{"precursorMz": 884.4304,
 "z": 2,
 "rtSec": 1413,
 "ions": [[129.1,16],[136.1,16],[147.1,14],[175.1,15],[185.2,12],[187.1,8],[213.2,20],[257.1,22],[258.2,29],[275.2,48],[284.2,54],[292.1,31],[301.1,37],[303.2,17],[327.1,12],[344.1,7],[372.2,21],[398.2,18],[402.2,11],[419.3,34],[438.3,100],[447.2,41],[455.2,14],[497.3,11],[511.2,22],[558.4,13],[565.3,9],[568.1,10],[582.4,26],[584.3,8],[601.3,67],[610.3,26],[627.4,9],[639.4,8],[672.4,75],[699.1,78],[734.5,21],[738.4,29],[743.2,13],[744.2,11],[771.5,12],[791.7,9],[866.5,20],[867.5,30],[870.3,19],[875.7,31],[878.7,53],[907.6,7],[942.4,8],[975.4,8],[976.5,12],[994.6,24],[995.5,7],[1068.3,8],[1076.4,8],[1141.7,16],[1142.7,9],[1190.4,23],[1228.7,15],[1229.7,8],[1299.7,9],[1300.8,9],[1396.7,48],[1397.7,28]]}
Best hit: DANAPASFSSSSTLEKR (firm)
Elemental formula: C73H118N22O29 | Monoisotopic mass: 1766.8435 Da | Explained intensity: 36% | Cleavages seen: 10 of 16 | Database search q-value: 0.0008 | Protein match: PRKC apoptosis WT1 regulator protein (Pawr, Q925B0) | Position in protein: 248-264 | Taxon: Mus musculus | Observed mass: 1766.846 Da | Order not shown by the fragments: D1-A2, S10-E15
Interpreted peaks:
175.1 → y1+
187.1 → b2+
284.2 → b3-NH3+
301.1 → b3+
303.2 → y2+
344.1 → a4+
372.2 → b4+
610.3 → b7-NH3+
627.4 → b7+
699.1 → y13++
734.5 → y14++
791.7 → y15++
875.7 → p-H2O++
907.6 → y8+
976.5 → y9-H2O+
994.6 → y9+
995.5 → y9+ isotope
1141.7 → y10+
1142.7 → y10+ isotope
1228.7 → y11+
1229.7 → y11+ isotope
1299.7 → y12+
1300.8 → y12+ isotope
1396.7 → y13+
1397.7 → y13+ isotope

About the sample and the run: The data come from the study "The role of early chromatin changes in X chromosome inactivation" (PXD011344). The biological source of the sample is Mus musculus. Recorded for this sample: strain: TX1072 female embryonic stem cell line or derived clone; material: embryonic stem cell nuclear extract; extract: anti-FLAG immunoprecipitation, on-bead digest. The digest was prepared with trypsin. Spectra were acquired by HCD fragmentation; the instrument was Orbitrap Fusion. The fragment scans are low resolution (about ±0.5 m/z).